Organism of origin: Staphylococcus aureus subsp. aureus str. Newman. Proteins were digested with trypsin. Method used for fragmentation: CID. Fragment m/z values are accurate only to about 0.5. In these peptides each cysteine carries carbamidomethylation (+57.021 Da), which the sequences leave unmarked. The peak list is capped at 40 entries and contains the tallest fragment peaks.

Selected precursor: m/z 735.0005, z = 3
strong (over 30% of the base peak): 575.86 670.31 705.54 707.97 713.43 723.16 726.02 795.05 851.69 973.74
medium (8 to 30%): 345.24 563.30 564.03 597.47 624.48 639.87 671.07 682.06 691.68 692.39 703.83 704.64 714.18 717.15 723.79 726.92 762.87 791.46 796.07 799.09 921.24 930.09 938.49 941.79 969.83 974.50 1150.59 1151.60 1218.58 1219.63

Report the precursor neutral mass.
Take the m/z, subtract 1.00728, multiply what remains by 3, and you get 2201.980 Da.

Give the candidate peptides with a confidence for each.
EKDEIYM[Oxidation]KPDFSDEDGIR (almost certain, 99%)

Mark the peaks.
| m/z | ion |
|---|---|
| 345.24 | y_3 |
| 575.86 | y_10(2+) or b_9(2+) |
| 624.48 | b_10-H2O(2+) |
| 639.87 | y_11(2+) |
| 692.39 | y_17(3+) |
| 713.43 | y_12(2+) |
| 791.46 | y_7 |
| 795.05 | y_13(2+) |
| 799.09 | b_13-H2O(2+) |
| 851.69 | y_14(2+) |
| 930.09 | b_15(2+) |
| 938.49 | y_8 |
| 973.74 | y_16(2+) |
| 1150.59 | y_10 or b_9 |